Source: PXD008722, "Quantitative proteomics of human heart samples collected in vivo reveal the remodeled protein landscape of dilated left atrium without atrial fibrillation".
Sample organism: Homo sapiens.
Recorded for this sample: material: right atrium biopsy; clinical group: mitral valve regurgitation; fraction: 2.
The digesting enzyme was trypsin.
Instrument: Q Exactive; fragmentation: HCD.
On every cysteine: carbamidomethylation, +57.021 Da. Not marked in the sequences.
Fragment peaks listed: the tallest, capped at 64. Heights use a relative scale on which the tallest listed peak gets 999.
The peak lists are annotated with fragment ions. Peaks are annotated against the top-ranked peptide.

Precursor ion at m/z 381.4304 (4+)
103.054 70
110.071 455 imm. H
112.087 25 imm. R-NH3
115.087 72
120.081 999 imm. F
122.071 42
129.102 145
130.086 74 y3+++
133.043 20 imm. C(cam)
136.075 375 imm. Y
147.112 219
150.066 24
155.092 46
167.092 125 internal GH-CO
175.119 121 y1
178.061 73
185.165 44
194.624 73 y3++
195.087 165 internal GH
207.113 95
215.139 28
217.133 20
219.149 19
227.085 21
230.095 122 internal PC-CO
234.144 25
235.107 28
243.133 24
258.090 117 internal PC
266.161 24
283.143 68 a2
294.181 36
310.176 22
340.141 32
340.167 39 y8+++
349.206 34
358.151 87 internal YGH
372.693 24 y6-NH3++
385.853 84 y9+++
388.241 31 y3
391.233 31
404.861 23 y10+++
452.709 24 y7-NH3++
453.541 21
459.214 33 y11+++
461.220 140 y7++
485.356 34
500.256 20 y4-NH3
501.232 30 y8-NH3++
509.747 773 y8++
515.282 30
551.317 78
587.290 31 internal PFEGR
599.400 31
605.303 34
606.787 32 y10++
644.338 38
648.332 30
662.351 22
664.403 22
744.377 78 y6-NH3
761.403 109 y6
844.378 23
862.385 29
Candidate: FYGHPCPFEGRR
Confidence: very high, 99%
Alternatives: none
Modifications: only the fixed ones
Precursor mass error: -0.7 ppm
Backbone bonds with an ion: 8 of 11
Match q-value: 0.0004
Protein: Methionine--tRNA ligase, mitochondrial (MARS2, Q96GW9)
Precursor neutral mass: 1521.692 Da
Order taken from the database: P7-E9, G10-R11